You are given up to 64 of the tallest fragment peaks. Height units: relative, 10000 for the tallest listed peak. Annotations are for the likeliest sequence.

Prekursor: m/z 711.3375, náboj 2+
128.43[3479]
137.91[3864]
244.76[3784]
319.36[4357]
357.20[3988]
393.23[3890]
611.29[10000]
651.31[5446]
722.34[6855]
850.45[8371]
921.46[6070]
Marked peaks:
ion	m/z
y3	393.23
y11^2	611.29
y5	651.31
y6	722.34
y7	850.45
y8	921.46
Rank 1: AEGDQAKAEEAFR
Chance of being right: 0.99
Other contenders: nothing close
Modifications: none | Chemical formula: C59H92N18O23 | Calculated mass: 1420.6583 Da | Bond coverage: 6 of 12 | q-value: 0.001 | Protein match: Small ribosomal subunit protein bS20 (rpsT, A0A4P9CCE3) | Location: 40-52 | Taxon: Eubacterium maltosivorans | Order not fixed by the main ion series: A1-E2, G3-Q5, A11-R13

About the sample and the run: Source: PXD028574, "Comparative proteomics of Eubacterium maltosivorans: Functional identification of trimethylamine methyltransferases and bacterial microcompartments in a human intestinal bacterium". The sample was prepared from Eubacterium maltosivorans. Recorded for this sample: material: cells; medium: basal medium with 2.5 g/L peptone and 2.5 g/L yeast extract; treatment: carnitine; dose: 20 mM; time: late exponential phase. Digested with trypsin. MS2 spectra: HCD, acquired on Orbitrap Exploris 480.